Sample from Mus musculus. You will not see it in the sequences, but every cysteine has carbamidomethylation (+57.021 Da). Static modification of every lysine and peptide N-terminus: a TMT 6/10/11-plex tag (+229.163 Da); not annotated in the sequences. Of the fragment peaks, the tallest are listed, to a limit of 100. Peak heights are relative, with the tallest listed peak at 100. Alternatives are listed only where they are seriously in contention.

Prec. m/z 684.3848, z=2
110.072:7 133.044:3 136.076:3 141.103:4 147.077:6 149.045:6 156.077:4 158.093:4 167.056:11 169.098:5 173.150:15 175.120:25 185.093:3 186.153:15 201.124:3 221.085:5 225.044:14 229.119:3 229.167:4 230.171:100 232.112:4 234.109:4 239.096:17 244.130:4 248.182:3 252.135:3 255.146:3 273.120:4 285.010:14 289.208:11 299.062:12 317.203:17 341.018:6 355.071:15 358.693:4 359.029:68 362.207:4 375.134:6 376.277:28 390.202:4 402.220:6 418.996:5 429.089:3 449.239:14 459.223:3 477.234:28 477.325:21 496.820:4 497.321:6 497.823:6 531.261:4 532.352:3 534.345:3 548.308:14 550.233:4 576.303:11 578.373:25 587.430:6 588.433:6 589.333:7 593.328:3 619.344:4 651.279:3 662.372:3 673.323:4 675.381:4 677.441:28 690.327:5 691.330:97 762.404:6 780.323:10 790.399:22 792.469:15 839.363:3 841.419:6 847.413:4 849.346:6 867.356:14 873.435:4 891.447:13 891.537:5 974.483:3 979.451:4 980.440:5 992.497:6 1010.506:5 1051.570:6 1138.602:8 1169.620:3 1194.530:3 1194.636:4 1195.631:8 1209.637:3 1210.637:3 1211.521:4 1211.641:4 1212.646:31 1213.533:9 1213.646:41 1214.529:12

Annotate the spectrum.
376.277  y1 +K
477.325  y2 +T
578.373  y3 +T
677.441  y4 +V
792.469  y5 +N[Deamidated]
891.537  y6 +V
1051.570  y7 +C
317.203  b1 +S
477.234  b2 +C
576.303  b3 +V
691.330  b4 +N[Deamidated]
790.399  b5 +V
891.447  b6 +T
992.497  b7 +T
459.223  b2-H2O
673.323  b4-H2O
873.435  b6-H2O
974.483  b7-H2O
289.208  a1
449.239  a2
548.308  a3
762.404  a5
675.381  precursor-H2O 2+
375.134  CVN[Deamidated] internal
133.044  Imm-C(cam)
230.171  intact tag

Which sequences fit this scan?
* SCVN[Deamidated]VTTK [near certain]

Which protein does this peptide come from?
Leucine-rich repeat neuronal protein 1 (Lrrn1, Q61809), residues 608 to 615.

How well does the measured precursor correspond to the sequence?
The computed m/z is 684.3839; the error is therefore +1.4 ppm.

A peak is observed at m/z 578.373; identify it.
For m/z 578.373, the assignment is y3: the last 3 residues (TTK), charge 1+.